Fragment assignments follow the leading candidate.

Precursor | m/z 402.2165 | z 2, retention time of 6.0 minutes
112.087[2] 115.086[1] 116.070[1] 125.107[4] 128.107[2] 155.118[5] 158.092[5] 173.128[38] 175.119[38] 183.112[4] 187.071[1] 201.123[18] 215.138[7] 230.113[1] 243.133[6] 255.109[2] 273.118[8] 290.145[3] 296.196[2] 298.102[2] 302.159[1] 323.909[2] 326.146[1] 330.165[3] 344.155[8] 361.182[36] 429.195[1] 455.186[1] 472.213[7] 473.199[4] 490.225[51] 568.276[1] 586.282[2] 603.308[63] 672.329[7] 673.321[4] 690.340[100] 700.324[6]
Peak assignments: 175.119 (y_1 +R), 290.145 (y_2 +D), 361.182 (y_3 +A), 490.225 (y_4 +E), 603.308 (y_5 +L), 302.159 (y_5++), 690.340 (y_6 +S), 201.123 (b_2 +LS), 158.092 (y_1-NH3), 273.118 (y_2-NH3), 344.155 (y_3-NH3), 472.213 (y_4-H2O), 473.199 (y_4-NH3), 586.282 (y_5-NH3), 672.329 (y_6-H2O), 183.112 (b_2-H2O), 296.196 (b_3-H2O), 173.128 (a_2), 187.071 (internal AD), 215.138 (internal LE-CO), 243.133 (internal LE), 330.165 (internal SLE), 429.195 (internal LEAD), 112.087 (imm(R-NH3))
Matches:
1) LSLEADR (good, 95%)
Formula: C33H58N10O13; Precursor error: -0.0 ppm; Intensity explained: 93%; Cleavages seen: 6 of 6; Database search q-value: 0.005; Stretches of unproven order: none

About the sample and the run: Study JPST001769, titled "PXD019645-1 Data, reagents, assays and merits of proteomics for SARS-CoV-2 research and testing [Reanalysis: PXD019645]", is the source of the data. Cleavage enzyme: trypsin. Mass spectrometer: Orbitrap Fusion Lumos.